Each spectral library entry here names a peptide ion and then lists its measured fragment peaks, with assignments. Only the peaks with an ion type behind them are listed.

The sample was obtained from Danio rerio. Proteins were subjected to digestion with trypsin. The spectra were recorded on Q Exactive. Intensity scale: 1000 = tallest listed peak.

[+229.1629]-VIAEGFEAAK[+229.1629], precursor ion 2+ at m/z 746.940
102.056[54] Imm-E
120.081[55] Imm-F
230.170[1000] tag ion
301.244[299] a1
329.239[456] b1
376.276[364] y1
414.328[55] a2
442.323[249] b2
447.313[174] y2
513.359[157] b3
518.350[202] y3
614.410[45] a4
642.402[153] b4
647.395[77] y4
699.424[110] b5
794.459[26] y5
818.497[60] a6
846.492[70] b6
851.483[150] y6
975.534[108] b7
980.523[60] y7
1046.571[71] b8
1051.558[105] y8
1117.605[50] b9
1164.645[101] y9
ID confidence: firm, 99%